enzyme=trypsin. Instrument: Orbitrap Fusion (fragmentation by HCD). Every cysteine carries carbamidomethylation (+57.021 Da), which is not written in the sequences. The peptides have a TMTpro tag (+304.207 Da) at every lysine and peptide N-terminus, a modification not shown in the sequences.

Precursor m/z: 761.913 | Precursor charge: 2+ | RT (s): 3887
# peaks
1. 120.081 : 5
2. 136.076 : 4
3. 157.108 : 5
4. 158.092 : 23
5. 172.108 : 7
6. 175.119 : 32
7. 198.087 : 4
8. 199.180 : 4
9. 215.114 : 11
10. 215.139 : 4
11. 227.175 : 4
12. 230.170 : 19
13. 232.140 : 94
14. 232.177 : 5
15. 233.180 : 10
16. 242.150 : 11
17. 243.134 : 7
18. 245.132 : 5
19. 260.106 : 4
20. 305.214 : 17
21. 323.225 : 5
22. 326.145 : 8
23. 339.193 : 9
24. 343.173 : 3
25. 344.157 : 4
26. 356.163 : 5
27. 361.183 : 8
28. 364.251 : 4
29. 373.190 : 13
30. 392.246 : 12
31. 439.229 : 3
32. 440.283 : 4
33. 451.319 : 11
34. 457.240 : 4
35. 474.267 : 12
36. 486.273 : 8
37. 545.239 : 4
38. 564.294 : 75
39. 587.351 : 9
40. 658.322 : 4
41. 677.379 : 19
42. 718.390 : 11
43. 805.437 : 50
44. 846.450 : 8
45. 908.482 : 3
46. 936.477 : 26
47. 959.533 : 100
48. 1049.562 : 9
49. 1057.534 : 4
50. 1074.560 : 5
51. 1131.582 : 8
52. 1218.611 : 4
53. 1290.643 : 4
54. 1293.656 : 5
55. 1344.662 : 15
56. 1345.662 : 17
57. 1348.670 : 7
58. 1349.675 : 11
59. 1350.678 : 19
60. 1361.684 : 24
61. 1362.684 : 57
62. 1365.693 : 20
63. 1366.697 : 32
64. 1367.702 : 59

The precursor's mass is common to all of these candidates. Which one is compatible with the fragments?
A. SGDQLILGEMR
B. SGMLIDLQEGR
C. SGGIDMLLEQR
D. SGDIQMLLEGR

D (SGDIQMLLEGR). How many b and y ions does each candidate match? 8 for A, 6 for B, 4 for C and 16 for D.

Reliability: 0.99
Peak labels: [(175.119, "y1+ +R"), (232.140, "y2+ +G"), (361.183, "y3+ +E"), (474.267, "y4+ +L"), (587.351, "y5+ +L"), (718.390, "y6+ +M"), (846.450, "y7+ +Q"), (959.533, "y8+ +I"), (1074.560, "y9+ +D"), (1131.582, "y10+ +G"), (392.246, "b1+ +S"), (564.294, "b3+ +GD"), (677.379, "b4+ +I"), (805.437, "b5+ +Q"), (936.477, "b6+ +M"), (1049.562, "b7+ +L"), (157.108, "y1-H2O+"), (158.092, "y1-NH3+"), (215.114, "y2-NH3+"), (343.173, "y3-H2O+"), (344.157, "y3-NH3+"), (457.240, "y4-NH3+"), (1057.534, "y9-NH3+"), (364.251, "a1+"), (908.482, "a6+"), (199.180, "internal LL-CO"), (215.139, "internal LE-CO"), (227.175, "internal LL"), (242.150, "internal IQ"), (243.134, "internal LE"), (245.132, "internal ML"), (260.106, "internal QM"), (373.190, "internal IQM"), (486.273, "internal IQML"), (305.214, "intact tag")]